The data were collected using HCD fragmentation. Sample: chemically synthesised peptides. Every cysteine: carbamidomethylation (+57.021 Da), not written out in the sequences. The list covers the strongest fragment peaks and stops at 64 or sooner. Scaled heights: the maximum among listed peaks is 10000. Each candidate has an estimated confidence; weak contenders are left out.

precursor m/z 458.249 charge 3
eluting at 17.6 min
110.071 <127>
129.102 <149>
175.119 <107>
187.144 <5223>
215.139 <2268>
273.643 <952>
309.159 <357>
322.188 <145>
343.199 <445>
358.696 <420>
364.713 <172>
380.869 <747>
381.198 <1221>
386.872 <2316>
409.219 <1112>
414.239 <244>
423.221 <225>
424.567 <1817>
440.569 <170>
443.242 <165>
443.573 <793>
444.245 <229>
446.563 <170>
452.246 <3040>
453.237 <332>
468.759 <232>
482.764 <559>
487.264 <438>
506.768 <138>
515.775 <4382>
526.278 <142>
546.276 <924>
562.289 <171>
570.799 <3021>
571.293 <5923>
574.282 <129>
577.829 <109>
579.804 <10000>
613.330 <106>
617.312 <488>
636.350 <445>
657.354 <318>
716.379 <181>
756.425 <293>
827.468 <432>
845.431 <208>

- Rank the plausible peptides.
  TLQGKEVAHSFR
Chance of being right: 99%

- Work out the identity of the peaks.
  m/z 110.07: imm. H
m/z 175.12: y1
m/z 187.14: a2
m/z 215.14: b2
m/z 273.64: y4++
m/z 309.16: y5++
m/z 322.19: y2
m/z 343.20: b3
m/z 358.70: y6++
m/z 386.87: y10+++
m/z 409.22: y3
m/z 414.24: b8++
m/z 423.22: y7++
m/z 424.57: y11+++
m/z 452.25: precursor-H2O+++
m/z 482.76: b9++
m/z 487.26: y8++
m/z 506.77: y9-H2O++
m/z 515.78: y9++
m/z 526.28: b10++
m/z 546.28: y4
m/z 570.80: y10-H2O++
m/z 571.29: y10-NH3++
m/z 579.80: y10++
m/z 617.31: y5
m/z 636.35: y11++
m/z 657.35: b6
m/z 716.38: y6
m/z 756.43: b7
m/z 827.47: b8
m/z 845.43: y7